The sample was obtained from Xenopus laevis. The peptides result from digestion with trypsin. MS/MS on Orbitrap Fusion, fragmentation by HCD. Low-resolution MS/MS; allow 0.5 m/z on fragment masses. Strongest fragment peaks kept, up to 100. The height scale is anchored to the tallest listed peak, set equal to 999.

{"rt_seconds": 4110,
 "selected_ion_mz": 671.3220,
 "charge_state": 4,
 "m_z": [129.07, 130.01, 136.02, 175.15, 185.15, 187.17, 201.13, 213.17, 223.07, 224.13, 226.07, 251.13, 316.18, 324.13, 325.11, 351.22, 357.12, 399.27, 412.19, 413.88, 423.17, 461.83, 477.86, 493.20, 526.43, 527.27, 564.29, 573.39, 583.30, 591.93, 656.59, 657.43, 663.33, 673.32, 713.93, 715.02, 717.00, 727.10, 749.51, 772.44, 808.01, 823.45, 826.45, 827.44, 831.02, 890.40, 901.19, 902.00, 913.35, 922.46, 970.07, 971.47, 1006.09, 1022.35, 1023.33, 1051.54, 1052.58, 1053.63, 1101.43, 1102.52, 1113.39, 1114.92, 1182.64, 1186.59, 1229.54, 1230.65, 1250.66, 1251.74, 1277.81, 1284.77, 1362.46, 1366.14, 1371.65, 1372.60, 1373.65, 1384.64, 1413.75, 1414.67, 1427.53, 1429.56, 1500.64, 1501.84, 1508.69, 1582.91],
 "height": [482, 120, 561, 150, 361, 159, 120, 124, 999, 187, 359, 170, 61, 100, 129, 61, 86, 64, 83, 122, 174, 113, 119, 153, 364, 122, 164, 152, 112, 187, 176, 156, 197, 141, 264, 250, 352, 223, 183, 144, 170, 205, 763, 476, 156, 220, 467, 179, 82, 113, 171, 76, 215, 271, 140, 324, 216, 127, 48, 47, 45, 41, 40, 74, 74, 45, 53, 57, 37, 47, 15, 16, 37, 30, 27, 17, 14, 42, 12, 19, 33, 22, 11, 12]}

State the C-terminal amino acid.
Arginine, symbol R.

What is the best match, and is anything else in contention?
SYVWHAYDYADEMPKPEQLAIR
Reliability: near certain

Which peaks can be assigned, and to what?
136.02 → Y immonium
175.15 → y1
223.07 → a2
251.13 → b2
413.88 → y7++
477.86 → y8++
526.43 → y9++
583.30 → y5-NH3
591.93 → y10++
656.59 → y11++
673.32 → b5
713.93 → y12++
749.51 → y13++
826.45 → y7
827.44 → y7 13C
831.02 → y14++
970.07 → y16++
1022.35 → b8
1023.33 → b8 13C
1051.54 → y9
1052.58 → y9 13C
1182.64 → y10
1371.65 → b11
1372.60 → b11 13C
1500.64 → b12

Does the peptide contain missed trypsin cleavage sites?
None present.

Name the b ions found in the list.
b2, b5, b8, b11 and b12.